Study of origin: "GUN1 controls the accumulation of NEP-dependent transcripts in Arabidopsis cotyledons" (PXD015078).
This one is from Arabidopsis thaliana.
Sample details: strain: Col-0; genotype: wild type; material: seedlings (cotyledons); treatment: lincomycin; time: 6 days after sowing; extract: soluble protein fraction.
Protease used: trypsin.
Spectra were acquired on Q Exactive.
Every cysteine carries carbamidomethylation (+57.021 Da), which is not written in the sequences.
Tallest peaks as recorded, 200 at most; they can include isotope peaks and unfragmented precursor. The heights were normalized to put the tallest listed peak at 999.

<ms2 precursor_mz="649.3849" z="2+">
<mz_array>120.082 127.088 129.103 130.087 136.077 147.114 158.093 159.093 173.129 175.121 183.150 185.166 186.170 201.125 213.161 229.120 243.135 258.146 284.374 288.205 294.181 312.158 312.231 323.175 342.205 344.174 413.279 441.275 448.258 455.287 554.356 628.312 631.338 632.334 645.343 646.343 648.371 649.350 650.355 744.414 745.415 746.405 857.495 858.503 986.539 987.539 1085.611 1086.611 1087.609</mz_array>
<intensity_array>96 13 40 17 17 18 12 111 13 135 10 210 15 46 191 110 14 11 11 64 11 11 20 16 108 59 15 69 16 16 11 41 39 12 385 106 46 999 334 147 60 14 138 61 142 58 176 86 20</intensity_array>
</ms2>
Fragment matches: y1 +R at 175.121, y2 +I at 288.205, y5 +PME at 645.343, y5 2+ at 323.175, y6 +V at 744.414, y7 +L at 857.495, y8 +E at 986.539, y9 +V at 1085.611, b2 +LV at 213.161, b3 +V at 312.231, b4 +E at 441.275, b5 +L at 554.356, y1-NH3 at 158.093, y5-NH3 at 628.312, a2 at 185.166, a4 at 413.279, internal VE-CO at 201.125, internal VE at 229.120, internal EL at 243.135, internal VEL at 342.205, a2 iso1 at 186.170, y5 iso1 at 646.343, y6 iso1 at 745.415, y7 iso1 at 858.503, y8 iso1 at 987.539, y9 iso1 at 1086.611, y9 iso2 at 1087.609
Peptide matches:
- LVVELVPMEIR, probability 99%
Elemental formula: C59H104N14O16S; Calculated monoisotopic mass: 1296.7475 Da; Precursor mass error: +5.9 ppm; Bonds covered: 7 of 10; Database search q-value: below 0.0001; Precursor neutral mass: 1296.755 Da; Order not shown by the fragments: L1-V2, P7-E9